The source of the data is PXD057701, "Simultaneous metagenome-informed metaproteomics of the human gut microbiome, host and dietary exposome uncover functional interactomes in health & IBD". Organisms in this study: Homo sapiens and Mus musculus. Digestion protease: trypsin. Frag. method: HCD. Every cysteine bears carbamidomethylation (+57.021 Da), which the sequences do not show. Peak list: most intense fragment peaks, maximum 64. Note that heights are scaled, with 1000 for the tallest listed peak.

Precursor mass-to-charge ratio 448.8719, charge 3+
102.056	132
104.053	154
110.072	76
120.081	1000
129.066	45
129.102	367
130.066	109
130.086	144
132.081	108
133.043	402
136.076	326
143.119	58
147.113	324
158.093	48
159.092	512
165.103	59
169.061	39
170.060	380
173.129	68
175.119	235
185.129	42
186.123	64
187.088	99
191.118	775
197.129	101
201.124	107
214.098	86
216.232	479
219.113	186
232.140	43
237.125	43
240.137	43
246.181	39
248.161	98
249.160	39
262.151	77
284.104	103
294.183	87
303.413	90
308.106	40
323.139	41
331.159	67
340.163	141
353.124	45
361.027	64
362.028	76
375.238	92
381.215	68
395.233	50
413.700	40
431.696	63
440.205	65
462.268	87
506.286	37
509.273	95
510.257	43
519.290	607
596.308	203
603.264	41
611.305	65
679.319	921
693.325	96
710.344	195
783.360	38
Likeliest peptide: KEDTEMTDFTK (0.99)
Mods: none
Molecular formula: C56H89N13O23S
Theoretical neutral mass: 1343.5915 Da
Share of listed intensity explained: 24%
Bond coverage: 7 of 10
Protein: Serpin I2 (Serpini2, Q9JK88)
Measured neutral mass: 1343.594 Da
Residues whose order the peaks leave open: K1-D3, T4-E5
Fragment assignments: y1 at 147.113; y2 at 248.161; y3 at 395.233; y4 at 510.257; y5 at 611.305; b3(2+) at 187.088; b5 at 603.264; y1-H2O at 129.102; y1-NH3 at 130.086; b2-H2O at 240.137; imm E at 102.056; imm M at 104.053; imm F at 120.081
Apparently also in the isolation window: AFCGSLSR/2 at m/z 449.22, with y1 at 175.119; b2 at 219.113; y2 at 262.151; y3 at 375.238; y4 at 462.268; y5 at 519.290; y6 at 679.319